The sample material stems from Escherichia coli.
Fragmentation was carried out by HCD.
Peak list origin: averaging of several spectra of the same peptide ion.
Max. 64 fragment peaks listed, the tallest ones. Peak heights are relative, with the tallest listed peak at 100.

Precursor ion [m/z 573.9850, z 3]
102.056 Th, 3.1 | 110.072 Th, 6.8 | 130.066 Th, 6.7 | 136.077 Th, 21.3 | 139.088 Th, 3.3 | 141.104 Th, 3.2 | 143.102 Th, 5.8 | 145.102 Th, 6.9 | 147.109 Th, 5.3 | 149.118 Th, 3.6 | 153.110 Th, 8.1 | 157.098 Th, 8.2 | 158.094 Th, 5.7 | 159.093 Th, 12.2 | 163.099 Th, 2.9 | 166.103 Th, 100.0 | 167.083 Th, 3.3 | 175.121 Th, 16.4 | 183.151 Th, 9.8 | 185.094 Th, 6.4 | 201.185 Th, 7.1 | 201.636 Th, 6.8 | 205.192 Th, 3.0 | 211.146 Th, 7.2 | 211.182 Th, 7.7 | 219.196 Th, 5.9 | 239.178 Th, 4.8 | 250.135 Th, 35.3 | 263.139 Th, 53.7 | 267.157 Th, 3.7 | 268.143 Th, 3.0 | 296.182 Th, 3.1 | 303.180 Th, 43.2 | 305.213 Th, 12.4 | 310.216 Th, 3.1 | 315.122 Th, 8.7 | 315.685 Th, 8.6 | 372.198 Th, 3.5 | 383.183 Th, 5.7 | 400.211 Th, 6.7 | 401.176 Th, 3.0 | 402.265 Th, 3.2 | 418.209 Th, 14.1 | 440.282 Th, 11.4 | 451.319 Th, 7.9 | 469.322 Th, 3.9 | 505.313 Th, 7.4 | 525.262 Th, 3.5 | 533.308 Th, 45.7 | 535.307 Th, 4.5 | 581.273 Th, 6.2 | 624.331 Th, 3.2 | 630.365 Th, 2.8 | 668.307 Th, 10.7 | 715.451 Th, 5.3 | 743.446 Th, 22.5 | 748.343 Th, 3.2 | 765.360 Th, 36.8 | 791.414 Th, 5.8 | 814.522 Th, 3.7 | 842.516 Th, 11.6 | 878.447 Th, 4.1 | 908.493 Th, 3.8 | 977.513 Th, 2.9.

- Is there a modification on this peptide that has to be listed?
  Yes, the peptide has an iTRAQ 8-plex tag on the N-terminus and deamidation on N10.

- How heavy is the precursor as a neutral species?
  1718.933 Da, from (m/z − 1.00728) × 3.

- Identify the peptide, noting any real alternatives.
  [+304.2054]-PMPIVIPSYN[+0.9840]GAR, probability 0.99

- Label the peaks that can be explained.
  y1: 175.121
y3: 303.180
y4: 418.209
y5: 581.273
y6: 668.307
y7: 765.360
y7^2: 383.183
y8: 878.447
y9: 977.513
b1: 402.265
b2: 533.308
b3: 630.365
b4: 743.446
b5: 842.516
y1-NH3: 158.094
y4-NH3: 401.176
a2: 505.313
a4: 715.451
a5: 814.522
int PIV: 310.216
imm(Y): 136.077
intact tag: 305.213

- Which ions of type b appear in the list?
  b1, b2, b3, b4 and b5.

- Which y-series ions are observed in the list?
  y1, y3, y4, y5, y6, y7, y8 and y9.

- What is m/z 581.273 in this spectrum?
  m/z 581.273 represents y5, namely the last 5 residues (YNGAR), charge 1+.